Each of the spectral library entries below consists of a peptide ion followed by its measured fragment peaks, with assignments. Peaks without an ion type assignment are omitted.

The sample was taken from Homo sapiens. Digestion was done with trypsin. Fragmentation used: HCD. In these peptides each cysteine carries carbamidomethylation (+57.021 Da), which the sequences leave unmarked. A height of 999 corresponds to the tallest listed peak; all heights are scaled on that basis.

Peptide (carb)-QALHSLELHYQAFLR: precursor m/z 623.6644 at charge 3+
797.431 | 999 [y6]
634.367 | 499 [y5]
243.109 | 492 [b2]
172.072 | 412 [b1]
934.489 | 369 [y7]
175.119 | 360 [y1]
506.309 | 326 [y4]
467.748 | 276 [y7(2+)]
688.870 | 266 [y11(2+)]
757.400 | 253 [y12(2+)]
251.151 | 242 [internal LH]
1047.573 | 205 [y8]
225.098 | 185 [b2-18]
1176.617 | 185 [y9]
1376.730 | 168 [y11]
136.076 | 138 [imm Y]
822.408 | 137 [b7]
467.225 | 137 [internal HSLE]
505.603 | 137 [y12(3+) M+1]
201.124 | 129 [internal SL]
805.383 | 127 [b7-17]
505.270 | 124 [y12(3+)]
1289.699 | 120 [y10]
435.271 | 116 [y3]
120.081 | 115 [imm F]
P(correct): 99%

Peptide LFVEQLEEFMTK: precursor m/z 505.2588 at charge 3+
120.081 | 999 [imm F]
261.160 | 648 [b2]
102.055 | 615 [imm E]
784.353 | 559 [y6]
147.113 | 540 [y1]
248.160 | 490 [y2]
233.165 | 419 [a2]
655.310 | 402 [y5]
526.265 | 389 [y4]
201.124 | 304 [internal VE-28]
229.117 | 302 [internal VE]
766.345 | 300 [y6-18]
360.227 | 290 [b3]
242.150 | 288 [internal QL]
470.259 | 277 [internal VEQL]
129.102 | 274 [y1-18]
101.071 | 227 [imm Q]
371.191 | 226 [internal EQL]
357.177 | 216 [internal VEQ]
637.294 | 209 [y5-18]
617.326 | 204 [b5]
258.108 | 196 [internal EQ]
130.086 | 189 [y1-17]
489.268 | 181 [b4]
243.133 | 173 [internal LE]
379.198 | 166 [y3]
240.097 | 162 [internal EQ-18]
104.053 | 158 [imm M]
P(correct): 99%

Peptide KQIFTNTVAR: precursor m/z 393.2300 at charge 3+
246.159 | 999 [y2]
120.082 | 793 [imm F]
345.228 | 752 [y3]
175.121 | 645 [y1]
446.276 | 531 [y4]
370.249 | 446 [b3]
517.320 | 405 [b4]
543.299 | 309 [y5-17]
560.321 | 306 [y5]
542.310 | 302 [y5-18]
643.356 | 206 [y6-18]
644.341 | 206 [y6-17]
240.136 | 186 [b2-17]
353.223 | 168 [b3-17]
229.131 | 128 [y2-17]
261.160 | 125 [internal IF]
233.167 | 123 [internal IF-28]
242.152 | 122 [internal QI]
732.413 | 111 [b6]
158.094 | 110 [y1-17]
201.125 | 108 [internal TV]
P(correct): 99%

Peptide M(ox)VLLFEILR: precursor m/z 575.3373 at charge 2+
219.116 | 999 [a2]
903.565 | 727 [y7]
790.482 | 635 [y6]
677.397 | 478 [y5]
247.110 | 407 [b2]
175.118 | 348 [y1]
120.080 | 273 [imm F]
360.194 | 232 [b3]
530.328 | 178 [y4]
390.201 | 144 [internal LFE]
296.196 | 120 [b3-64]
401.286 | 117 [y3]
1002.632 | 104 [y8]
277.117 | 93 [internal FE]
183.113 | 91 [b2-64]
102.055 | 87 [imm E]
503.286 | 85 [internal LLFE]
288.202 | 76 [y2]
271.176 | 65 [y2-17]
P(correct): 99%